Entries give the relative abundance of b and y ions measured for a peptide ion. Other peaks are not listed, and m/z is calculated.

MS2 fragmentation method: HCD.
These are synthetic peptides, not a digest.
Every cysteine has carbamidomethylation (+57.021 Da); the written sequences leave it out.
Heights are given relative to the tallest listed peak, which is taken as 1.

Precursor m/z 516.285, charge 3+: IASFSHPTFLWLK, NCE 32
[147.113] 0.37 [y1]
[185.128] 0.46 [b2]
[260.197] 0.29 [y2]
[272.160] 0.02 [b3]
[446.276] 0.18 [y3]
[452.768] 0.10 [y7 2+]
[521.298] 0.24 [y8 2+]
[559.360] 0.06 [y4]
[564.814] 0.15 [y9 2+]
[638.348] 0.15 [y10 2+]
[643.320] 0.02 [b6]
[644.330] 0.02 [b11 2+]
[681.864] 0.77 [y11 2+]
[706.429] 0.07 [y5]
[717.382] 0.76 [y12 2+]
[807.476] 0.09 [y6]
[904.529] 1.00 [y7]
[988.489] 0.15 [b9]
[1041.588] 0.08 [y8]
[1101.573] 0.02 [b10]
[1128.620] 0.07 [y9]
[1287.652] 0.05 [b11]

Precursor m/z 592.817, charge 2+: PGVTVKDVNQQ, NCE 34
[147.076] 0.56 [y1]
[155.081] 1.00 [b2]
[254.150] 0.53 [b3]
[275.135] 0.10 [y2]
[349.198] 0.04 [b7 2+]
[355.198] 0.26 [b4]
[389.178] 0.07 [y3]
[398.732] 0.04 [b8 2+]
[454.266] 0.21 [b5]
[455.753] 0.08 [b9 2+]
[488.246] 0.03 [y4]
[519.783] 0.10 [b10 2+]
[582.361] 0.12 [b6]
[603.273] 0.02 [y5]
[697.388] 0.16 [b7]
[731.368] 0.22 [y6]
[796.456] 0.22 [b8]
[830.437] 0.13 [y7]
[910.499] 0.26 [b9]
[931.484] 0.23 [y8]
[1030.553] 0.05 [y9]
[1038.558] 0.13 [b10]
[1087.574] 0.14 [y10]

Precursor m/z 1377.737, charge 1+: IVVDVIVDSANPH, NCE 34
[156.077] 0.42 [y1]
[213.160] 0.27 [b2]
[253.130] 0.90 [y2]
[312.228] 0.10 [b3]
[367.172] 0.12 [y3]
[427.255] 1.00 [b4]
[438.210] 0.12 [y4]
[525.242] 0.24 [y5]
[526.324] 0.87 [b5]
[639.408] 0.39 [b6]
[640.269] 0.18 [y6]
[738.476] 0.10 [b7]
[739.337] 0.14 [y7]
[852.421] 0.06 [y8]
[853.503] 0.05 [b8]
[951.489] 0.08 [y9]

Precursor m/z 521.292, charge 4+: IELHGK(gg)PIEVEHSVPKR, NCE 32
[175.119] 0.22 [y1]
[200.637] 0.03 [y3 2+]
[243.134] 0.24 [b2]
[362.217] 0.30 [y6 2+]
[396.722] 0.15 [b6 2+]
[400.267] 0.45 [y3]
[426.738] 0.09 [y7 2+]
[430.910] 0.16 [y11 3+]
[476.272] 0.18 [y8 2+]
[493.277] 0.13 [b4]
[499.335] 0.16 [y4]
[540.793] 0.36 [y9 2+]
[550.298] 0.15 [b5]
[566.311] 0.03 [b9 2+]
[576.316] 0.60 [y14 3+]
[586.367] 0.57 [y5]
[597.336] 0.16 [y10 2+]
[614.011] 0.49 [y15 3+]
[645.862] 1.00 [y11 2+]
[657.025] 0.82 [y16 3+]
[723.426] 0.40 [y6]
[766.931] 0.10 [y12 2+]
[792.436] 0.19 [b6]
[795.442] 0.33 [y13 2+]
[852.469] 0.28 [y7]
[863.971] 0.07 [y14 2+]
[889.489] 0.06 [b7]
[951.537] 0.12 [y8]
[1080.580] 0.16 [y9]
[1290.716] 0.09 [y11]

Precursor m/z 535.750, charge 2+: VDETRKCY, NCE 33
[182.081] 0.09 [y1]
[215.103] 0.25 [b2]
[342.112] 0.19 [y2]
[344.145] 0.06 [b3]
[364.181] 0.13 [y5 2+]
[428.703] 0.50 [y6 2+]
[445.213] 0.27 [b7 2+]
[486.216] 0.84 [y7 2+]
[727.356] 0.27 [y5]
[729.389] 0.23 [b6]
[856.398] 0.49 [y6]
[971.425] 1.00 [y7]

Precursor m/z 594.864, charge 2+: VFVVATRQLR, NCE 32
[175.119] 0.52 [y1]
[247.144] 1.00 [b2]
[288.203] 0.03 [y2]
[337.209] 0.02 [y5 2+]
[346.213] 0.42 [b3]
[372.727] 0.04 [y6 2+]
[416.262] 0.09 [y3]
[422.262] 0.09 [y7 2+]
[445.281] 0.07 [b4]
[451.266] 0.02 [b8 2+]
[471.796] 0.18 [y8 2+]
[516.318] 0.02 [b5]
[545.330] 0.24 [y9 2+]
[572.363] 0.02 [y4]
[673.410] 0.04 [y5]
[744.448] 0.10 [y6]
[773.467] 0.05 [b7]
[843.516] 0.09 [y7]
[901.525] 0.07 [b8]
[942.584] 0.08 [y8]
[1014.609] 0.20 [b9]

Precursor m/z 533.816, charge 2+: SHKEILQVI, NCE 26
[132.102] 0.10 [y1]
[225.098] 0.15 [b2]
[231.170] 0.33 [y2]
[353.193] 0.03 [b3]
[354.706] 0.03 [b6 2+]
[359.229] 0.05 [y3]
[418.735] 0.48 [b7 2+]
[468.269] 1.00 [b8 2+]
[472.313] 0.02 [y4]
[482.236] 0.04 [b4]
[490.300] 0.03 [y8 2+]
[595.320] 0.13 [b5]
[708.404] 0.16 [b6]
[836.462] 0.45 [b7]
[842.535] 0.10 [y7]
[935.531] 0.11 [b8]

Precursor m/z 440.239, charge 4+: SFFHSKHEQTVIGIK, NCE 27
[147.113] 0.54 [y1]
[215.655] 0.09 [y4 2+]
[235.108] 0.21 [b2]
[260.197] 0.08 [y2]
[317.218] 0.59 [y3]
[410.528] 0.11 [b10 3+]
[430.302] 0.90 [y4]
[443.551] 0.04 [b11 3+]
[459.593] 0.26 [y12 3+]
[508.616] 1.00 [y13 3+]
[512.793] 0.06 [y9 2+]
[529.371] 0.08 [y5]
[557.639] 0.44 [y14 3+]
[564.765] 0.09 [b9 2+]
[615.289] 0.50 [b10 2+]
[620.356] 0.11 [y11 2+]
[630.419] 0.09 [y6]
[664.823] 0.28 [b11 2+]
[688.886] 0.08 [y12 2+]
[749.875] 0.04 [b13 2+]

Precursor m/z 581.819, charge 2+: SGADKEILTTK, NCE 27
[145.061] 0.36 [b2]
[147.113] 0.77 [y1]
[216.098] 0.39 [b3]
[248.160] 1.00 [y2]
[331.125] 0.75 [b4]
[349.208] 0.89 [y3]
[407.719] 0.07 [b8 2+]
[416.761] 0.26 [y7 2+]
[458.243] 0.07 [b9 2+]
[459.220] 0.21 [b5]
[462.292] 0.46 [y4]
[474.274] 0.49 [y8 2+]
[509.793] 0.89 [y9 2+]
[538.303] 0.67 [y10 2+]
[575.376] 0.54 [y5]
[588.262] 0.43 [b6]
[701.346] 0.57 [b7]
[704.419] 1.00 [y6]
[814.430] 0.79 [b8]
[832.514] 0.71 [y7]
[915.478] 0.61 [b9]
[947.541] 0.52 [y8]
[1016.526] 0.34 [b10]
[1018.578] 0.13 [y9]

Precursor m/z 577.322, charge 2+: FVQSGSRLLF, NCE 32
[166.086] 0.23 [y1]
[247.144] 0.26 [b2]
[279.170] 0.05 [y2]
[375.203] 0.08 [b3]
[381.698] 0.05 [b7 2+]
[438.240] 0.01 [b8 2+]
[454.253] 0.04 [y8 2+]
[462.235] 0.01 [b4]
[494.782] 0.01 [b9 2+]
[548.355] 0.03 [y4]
[635.388] 0.05 [y5]
[692.409] 0.32 [y6]
[762.389] 0.05 [b7]
[779.441] 0.87 [y7]
[875.473] 0.08 [b8]
[907.500] 1.00 [y8]
[988.557] 0.05 [b9]
[1006.568] 0.06 [y9]

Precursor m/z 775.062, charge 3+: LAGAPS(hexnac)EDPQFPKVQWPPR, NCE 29
[175.119] 0.01 [y1]
[185.128] 0.25 [b2]
[242.150] 0.70 [b3]
[272.172] 0.02 [y2]
[313.187] 0.37 [b4]
[369.224] 0.37 [y3]
[504.293] 0.05 [y8 2+]
[555.304] 0.12 [y4]
[577.827] 0.02 [y9 2+]
[683.362] 0.12 [y5]
[690.383] 1.00 [y11 2+]
[747.896] 0.15 [y12 2+]
[782.431] 0.06 [y6]
[812.418] 0.07 [y13 2+]
[1006.000] 0.19 [y15 2+]
[1007.578] 0.43 [y8]
[1070.029] 0.02 [y17 2+]
[1154.647] 0.09 [y9]
[1379.758] 0.54 [y11]
[1494.785] 0.08 [y12]
[1623.828] 0.02 [y13]

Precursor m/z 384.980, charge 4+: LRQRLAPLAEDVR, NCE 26
[175.119] 0.13 [y1]
[246.829] 0.03 [b6 3+]
[274.187] 0.44 [y2]
[279.180] 0.03 [b7 3+]
[295.151] 0.02 [y5 2+]
[334.222] 0.02 [b5 2+]
[369.740] 1.00 [b6 2+]
[389.214] 0.24 [y3]
[418.267] 0.11 [b7 2+]
[474.809] 0.81 [b8 2+]
[510.327] 0.36 [b9 2+]
[518.257] 0.20 [y4]
[574.849] 0.02 [b10 2+]
[589.294] 0.12 [y5]